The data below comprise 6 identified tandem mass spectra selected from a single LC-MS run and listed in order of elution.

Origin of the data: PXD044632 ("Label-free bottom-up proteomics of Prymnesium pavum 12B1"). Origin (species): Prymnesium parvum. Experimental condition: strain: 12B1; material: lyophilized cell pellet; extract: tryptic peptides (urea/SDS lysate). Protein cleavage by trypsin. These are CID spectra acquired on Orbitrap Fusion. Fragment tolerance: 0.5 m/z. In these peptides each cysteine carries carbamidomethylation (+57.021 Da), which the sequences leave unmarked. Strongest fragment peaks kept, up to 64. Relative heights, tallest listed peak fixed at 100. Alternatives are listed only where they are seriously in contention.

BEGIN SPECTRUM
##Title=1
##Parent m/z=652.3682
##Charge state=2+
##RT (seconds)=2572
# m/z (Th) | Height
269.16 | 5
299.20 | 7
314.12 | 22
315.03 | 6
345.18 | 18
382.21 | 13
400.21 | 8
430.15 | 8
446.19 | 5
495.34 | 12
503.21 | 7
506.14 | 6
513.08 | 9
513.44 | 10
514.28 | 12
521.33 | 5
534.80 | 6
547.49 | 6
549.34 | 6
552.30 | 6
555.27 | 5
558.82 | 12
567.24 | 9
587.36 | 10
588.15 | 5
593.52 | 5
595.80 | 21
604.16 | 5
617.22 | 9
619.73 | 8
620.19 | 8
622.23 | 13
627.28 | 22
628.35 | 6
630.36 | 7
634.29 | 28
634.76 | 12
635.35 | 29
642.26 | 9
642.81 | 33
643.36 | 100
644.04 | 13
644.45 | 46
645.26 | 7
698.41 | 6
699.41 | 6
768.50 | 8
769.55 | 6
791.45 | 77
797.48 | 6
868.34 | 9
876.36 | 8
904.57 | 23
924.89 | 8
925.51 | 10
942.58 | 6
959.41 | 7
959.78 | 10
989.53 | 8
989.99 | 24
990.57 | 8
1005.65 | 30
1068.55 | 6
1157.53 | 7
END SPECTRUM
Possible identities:
#1 IGQTLFGNKPTK, secure, 99%
Monoisotopic mass: 1302.7296 Da
Assigned peaks:
299.20	b3+
345.18	y3+
382.21	b4-H2O+
400.21	b4+
495.34	b5-H2O+
513.44	b5+
587.36	y5+
595.80	y11++
643.36	parent-H2O++
644.45	y6+
645.26	y6+ 13C
791.45	y7+
904.57	y8+
942.58	b9-NH3+
1005.65	y9+
1157.53	b11+

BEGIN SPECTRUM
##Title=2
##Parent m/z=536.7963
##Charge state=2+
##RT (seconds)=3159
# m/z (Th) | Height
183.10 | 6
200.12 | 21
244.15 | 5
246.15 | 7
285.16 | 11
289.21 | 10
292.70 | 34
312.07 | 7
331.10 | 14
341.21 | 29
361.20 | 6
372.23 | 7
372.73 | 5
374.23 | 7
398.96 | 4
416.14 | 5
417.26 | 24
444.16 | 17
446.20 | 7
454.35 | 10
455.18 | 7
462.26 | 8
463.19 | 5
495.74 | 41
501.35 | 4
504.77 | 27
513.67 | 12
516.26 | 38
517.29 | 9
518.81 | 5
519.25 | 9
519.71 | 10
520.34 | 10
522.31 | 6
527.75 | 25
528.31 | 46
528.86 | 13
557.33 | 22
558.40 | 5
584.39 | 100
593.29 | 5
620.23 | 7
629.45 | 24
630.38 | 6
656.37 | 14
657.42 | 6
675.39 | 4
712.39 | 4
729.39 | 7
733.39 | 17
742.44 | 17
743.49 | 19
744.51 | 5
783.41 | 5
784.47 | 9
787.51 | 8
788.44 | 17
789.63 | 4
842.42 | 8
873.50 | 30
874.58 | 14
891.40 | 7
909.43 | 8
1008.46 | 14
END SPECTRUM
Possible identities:
#1 AQMLLVQNR, secure, 99%
Monoisotopic mass: 1071.5859 Da
Assigned peaks:
183.10	b2-NH3+
200.12	b2+
289.21	y2+
331.10	b3+
417.26	y3+
444.16	b4+
501.35	y8++
516.26	y4+
517.29	y4+ 13C
527.75	parent-H2O++
557.33	b5+
558.40	b5+ 13C
629.45	y5+
630.38	y5+ 13C
656.37	b6+
657.42	b6+ 13C
742.44	y6+
784.47	b7+
873.50	y7+
874.58	y7+ 13C

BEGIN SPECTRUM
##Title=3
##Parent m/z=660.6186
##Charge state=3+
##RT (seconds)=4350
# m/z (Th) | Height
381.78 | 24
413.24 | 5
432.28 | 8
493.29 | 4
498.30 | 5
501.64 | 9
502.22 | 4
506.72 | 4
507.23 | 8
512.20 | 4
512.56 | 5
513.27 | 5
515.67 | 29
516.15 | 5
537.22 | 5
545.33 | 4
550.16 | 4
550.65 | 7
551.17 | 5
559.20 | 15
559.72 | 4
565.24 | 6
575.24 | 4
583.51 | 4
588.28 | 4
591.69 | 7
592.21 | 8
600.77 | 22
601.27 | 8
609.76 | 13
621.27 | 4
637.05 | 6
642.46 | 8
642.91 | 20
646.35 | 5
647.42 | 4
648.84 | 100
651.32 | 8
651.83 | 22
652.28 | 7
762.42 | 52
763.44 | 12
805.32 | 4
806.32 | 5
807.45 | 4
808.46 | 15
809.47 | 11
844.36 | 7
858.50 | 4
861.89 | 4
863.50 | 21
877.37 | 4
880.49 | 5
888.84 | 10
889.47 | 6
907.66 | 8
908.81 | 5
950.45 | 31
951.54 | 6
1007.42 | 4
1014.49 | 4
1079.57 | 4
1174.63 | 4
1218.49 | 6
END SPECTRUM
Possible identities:
#1 QSHDFNDWSTPQEGFGK, probable, 90%
Monoisotopic mass: 1978.8446 Da
Assigned peaks:
381.78	y7++
432.28	y8++
515.67	b8++
537.22	y5+
559.20	b9++
600.77	b10-H2O++
609.76	b10++
762.42	y7+
763.44	y7+ 13C
844.36	b7+
863.50	y8+
888.84	b15++
950.45	y9+
951.54	y9+ 13C
1218.49	b10+

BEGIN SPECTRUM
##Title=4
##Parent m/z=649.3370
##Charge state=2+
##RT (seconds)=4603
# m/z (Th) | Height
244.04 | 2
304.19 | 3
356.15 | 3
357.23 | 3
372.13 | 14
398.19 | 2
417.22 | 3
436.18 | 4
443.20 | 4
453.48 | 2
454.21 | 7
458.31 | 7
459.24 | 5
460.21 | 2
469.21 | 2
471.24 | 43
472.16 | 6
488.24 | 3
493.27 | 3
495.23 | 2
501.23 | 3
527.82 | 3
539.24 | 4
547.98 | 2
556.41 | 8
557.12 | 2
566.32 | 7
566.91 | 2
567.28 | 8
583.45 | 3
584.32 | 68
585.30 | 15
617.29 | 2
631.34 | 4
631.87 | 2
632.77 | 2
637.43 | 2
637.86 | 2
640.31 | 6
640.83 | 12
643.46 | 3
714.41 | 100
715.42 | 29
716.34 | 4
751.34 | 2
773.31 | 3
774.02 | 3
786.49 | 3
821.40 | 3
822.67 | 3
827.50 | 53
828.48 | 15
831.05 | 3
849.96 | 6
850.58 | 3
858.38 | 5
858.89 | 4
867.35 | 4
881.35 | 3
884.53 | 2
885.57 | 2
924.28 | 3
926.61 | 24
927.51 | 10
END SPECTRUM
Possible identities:
#1 DAGQVIPEALER, secure, 99%
Monoisotopic mass: 1296.6674 Da
Assigned peaks:
244.04	b3+
304.19	y2+
372.13	b4+
417.22	y3+
443.20	a5+
454.21	b5-NH3+
471.24	b5+
472.16	b5+ 13C
488.24	y4+
556.41	y10++ or a6+
566.32	b6-H2O+
567.28	b6-NH3+
584.32	b6+
585.30	b6+ 13C
617.29	y5+
714.41	y6+
715.42	y6+ 13C
827.50	y7+
828.48	y7+ 13C
926.61	y8+
927.51	y8+ 13C

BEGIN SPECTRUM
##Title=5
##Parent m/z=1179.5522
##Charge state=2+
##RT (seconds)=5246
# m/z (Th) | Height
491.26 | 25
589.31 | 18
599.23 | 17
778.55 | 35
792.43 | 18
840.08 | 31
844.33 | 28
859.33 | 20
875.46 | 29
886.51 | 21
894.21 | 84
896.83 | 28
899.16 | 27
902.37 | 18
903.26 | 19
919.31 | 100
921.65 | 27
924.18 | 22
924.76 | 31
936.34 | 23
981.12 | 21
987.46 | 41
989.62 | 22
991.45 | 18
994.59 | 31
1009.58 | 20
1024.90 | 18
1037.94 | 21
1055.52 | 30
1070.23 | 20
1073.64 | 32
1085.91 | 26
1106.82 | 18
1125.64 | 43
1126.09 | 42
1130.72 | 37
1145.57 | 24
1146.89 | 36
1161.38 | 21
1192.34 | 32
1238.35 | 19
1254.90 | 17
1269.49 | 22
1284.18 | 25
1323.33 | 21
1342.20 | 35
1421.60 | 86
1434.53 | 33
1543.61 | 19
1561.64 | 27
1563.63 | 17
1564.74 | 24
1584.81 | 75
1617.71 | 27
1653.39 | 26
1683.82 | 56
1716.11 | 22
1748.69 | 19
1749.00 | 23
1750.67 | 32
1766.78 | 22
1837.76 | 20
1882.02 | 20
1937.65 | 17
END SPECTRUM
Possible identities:
#1 AGCSLSVVYGSM(ox)PQEALASATSR, probable, 90%
Monoisotopic mass: 2357.0991 Da
Assigned peaks:
994.59	b10+
1106.82	y21-H2O++
1130.72	y11+
1421.60	y14+
1564.74	b15-H2O+
1584.81	y15+
1683.82	y16+
1749.00	b17-H2O+
1766.78	b17+
1837.76	b18+

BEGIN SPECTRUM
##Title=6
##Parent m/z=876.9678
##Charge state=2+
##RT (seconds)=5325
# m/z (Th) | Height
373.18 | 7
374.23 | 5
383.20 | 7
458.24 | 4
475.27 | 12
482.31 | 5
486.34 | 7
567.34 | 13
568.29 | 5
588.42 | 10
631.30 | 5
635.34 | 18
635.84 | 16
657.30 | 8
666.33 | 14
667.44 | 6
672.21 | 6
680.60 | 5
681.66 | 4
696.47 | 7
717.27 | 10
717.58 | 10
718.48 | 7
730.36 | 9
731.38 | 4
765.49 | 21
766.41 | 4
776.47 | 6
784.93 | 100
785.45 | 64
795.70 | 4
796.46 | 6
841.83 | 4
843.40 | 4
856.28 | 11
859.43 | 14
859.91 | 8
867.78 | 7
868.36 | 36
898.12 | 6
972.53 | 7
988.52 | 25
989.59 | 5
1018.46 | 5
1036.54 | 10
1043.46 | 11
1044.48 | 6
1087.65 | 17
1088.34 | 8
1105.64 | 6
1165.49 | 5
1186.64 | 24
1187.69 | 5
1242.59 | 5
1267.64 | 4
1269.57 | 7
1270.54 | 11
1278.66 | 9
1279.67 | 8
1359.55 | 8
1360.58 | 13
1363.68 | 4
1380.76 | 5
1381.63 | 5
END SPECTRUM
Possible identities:
#1 ALPGEVVVDGVEIQEAK, secure, 99%
Monoisotopic mass: 1751.9305 Da
Assigned peaks:
458.24	y4-NH3+
475.27	y4+
567.34	b6+
568.29	b6+ 13C
588.42	y5+
666.33	b7+
667.44	b7+ 13C
717.27	y6+
765.49	b8+
766.41	b8+ 13C
784.93	y15++
868.36	parent-H2O++
988.52	y9+
989.59	y9+ 13C
1018.46	b11-H2O+
1036.54	b11+
1087.65	y10+
1165.49	b12+
1186.64	y11+
1187.69	y11+ 13C
1267.64	y12-H2O+
1278.66	b13+
1279.67	b13+ 13C